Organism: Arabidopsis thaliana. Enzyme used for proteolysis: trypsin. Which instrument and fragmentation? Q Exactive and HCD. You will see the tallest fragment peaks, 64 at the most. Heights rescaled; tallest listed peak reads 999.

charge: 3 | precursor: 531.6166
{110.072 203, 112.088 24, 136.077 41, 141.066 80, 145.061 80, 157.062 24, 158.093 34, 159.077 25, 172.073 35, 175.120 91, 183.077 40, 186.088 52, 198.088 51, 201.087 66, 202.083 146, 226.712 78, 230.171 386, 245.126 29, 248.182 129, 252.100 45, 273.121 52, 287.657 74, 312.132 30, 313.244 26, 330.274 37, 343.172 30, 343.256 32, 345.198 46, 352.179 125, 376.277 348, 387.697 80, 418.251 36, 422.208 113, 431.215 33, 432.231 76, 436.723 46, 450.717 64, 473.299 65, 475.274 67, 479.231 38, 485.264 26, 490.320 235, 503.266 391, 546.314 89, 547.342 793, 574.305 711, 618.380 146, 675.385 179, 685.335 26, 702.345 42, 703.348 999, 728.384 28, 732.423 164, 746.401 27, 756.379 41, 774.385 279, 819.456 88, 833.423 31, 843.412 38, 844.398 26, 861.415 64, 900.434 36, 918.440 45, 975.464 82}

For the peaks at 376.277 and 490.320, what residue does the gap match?
Difference 114.043, in line with asparagine (N) (residue mass 114.043).

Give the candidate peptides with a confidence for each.
[+229.1629]-DSAAEASGGAGNK[+229.1629]
Match probability: 99%

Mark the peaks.
141.066: internal SA-H2O
145.061: internal SG
159.077: internal SA
172.073: internal GN
183.077: internal AE-H2O
186.088: internal GGA
201.087: internal AE
202.083: internal SGG
230.171: tag ion
273.121: internal ASGG
345.198: b1+
376.277: y1+
432.231: b2+
473.299: y2-NH3+
475.274: a3+
490.320: y2+
503.266: b3+
546.314: a4+
547.342: y3+
574.305: b4+
618.380: y4+
685.335: b5-H2O+
703.348: b5+
732.423: y6+
746.401: a6+
756.379: b6-H2O+
774.385: b6+
819.456: y7+
833.423: a7+
843.412: b7-H2O+
861.415: b7+
900.434: b8-H2O+
918.440: b8+
975.464: b9+

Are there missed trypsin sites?
No missed sites.